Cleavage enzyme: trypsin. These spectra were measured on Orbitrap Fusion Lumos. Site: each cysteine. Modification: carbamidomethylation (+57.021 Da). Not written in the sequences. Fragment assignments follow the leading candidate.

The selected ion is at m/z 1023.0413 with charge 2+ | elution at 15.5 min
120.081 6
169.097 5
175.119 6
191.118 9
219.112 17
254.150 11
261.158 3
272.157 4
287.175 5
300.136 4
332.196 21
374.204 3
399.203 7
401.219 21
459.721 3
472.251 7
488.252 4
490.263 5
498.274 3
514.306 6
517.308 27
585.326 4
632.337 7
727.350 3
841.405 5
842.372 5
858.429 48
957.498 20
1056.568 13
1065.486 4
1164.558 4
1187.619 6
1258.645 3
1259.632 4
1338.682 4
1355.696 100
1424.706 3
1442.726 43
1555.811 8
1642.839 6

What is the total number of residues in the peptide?
19 residues.

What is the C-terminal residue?
It is arginine (R).

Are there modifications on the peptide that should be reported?
No, nothing to report.

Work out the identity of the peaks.
y1 +R 175.119, y4 +QLT 517.308, y5 +D 632.337, y7 +PE 858.429, y8 +V 957.498, y9 +V 1056.568, y11 +AM 1258.645, y12 +P 1355.696, y13 +S 1442.726, y14 +L 1555.811, y15 +S 1642.839, b2 +AF 219.112, b3 +L 332.196, b5 +AS 490.263, y7-NH3 841.405, y13-H2O 1424.706, b5-H2O 472.251, a2 191.118, internal-PA 169.097, internal-LAS-H2O 254.150, internal-FL 261.158, internal-LAS 272.157, internal-PAM 300.136, internal-PAMV 399.203, internal-AMVV 401.219, internal-PAMVV 498.274, imm(F) 120.081

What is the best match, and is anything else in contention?
AFLASLSPAMVVPEDQLTR - 99%

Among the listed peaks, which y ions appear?
y1, y4, y5, y7, y8, y9, y11, y12, y13, y14 and y15.